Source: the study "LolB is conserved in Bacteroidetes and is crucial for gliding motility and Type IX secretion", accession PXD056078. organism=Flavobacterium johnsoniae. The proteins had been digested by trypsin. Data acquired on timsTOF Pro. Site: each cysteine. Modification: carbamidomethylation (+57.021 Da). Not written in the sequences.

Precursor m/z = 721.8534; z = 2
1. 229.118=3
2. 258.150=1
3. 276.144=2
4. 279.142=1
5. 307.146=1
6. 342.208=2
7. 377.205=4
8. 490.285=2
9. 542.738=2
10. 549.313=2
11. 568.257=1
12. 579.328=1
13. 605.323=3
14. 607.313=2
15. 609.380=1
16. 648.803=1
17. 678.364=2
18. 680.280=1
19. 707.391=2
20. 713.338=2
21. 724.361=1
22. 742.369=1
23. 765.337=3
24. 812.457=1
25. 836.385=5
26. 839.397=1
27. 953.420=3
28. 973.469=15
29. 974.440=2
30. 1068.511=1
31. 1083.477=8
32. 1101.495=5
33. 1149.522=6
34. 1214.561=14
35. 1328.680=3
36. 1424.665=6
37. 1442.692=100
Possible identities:
1) DLIQHACDITEK, probability 99%
Modifications: only the fixed ones
Molecular formula: C60H99N17O22S
Precursor mass error: +3.5 ppm
Explained intensity: 80%
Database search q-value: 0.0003
Protein: Xaa-Pro aminopeptidase (SAMN05444388_109128, A0A1M5S5B0)
Organism: Flavobacterium johnsoniae
Precursor neutral mass: 1441.692 Da
Specificity: one end was not made by the enzyme
Ions assigned: 229.118 (b2), 258.150 (y2-H2O), 342.208 (b3), 377.205 (y3), 490.285 (y4), 542.738 (y9-NH3^2+), 579.328 (a5), 605.323 (y5), 607.313 (b5), 648.803 (b11^2+), 678.364 (b6), 713.338 (parent-NH3^2+), 765.337 (y6), 836.385 (y7), 953.420 (b8), 1083.477 (y9-H2O), 1101.495 (y9), 1149.522 (b10-H2O), 1214.561 (y10), 1442.692 (parent)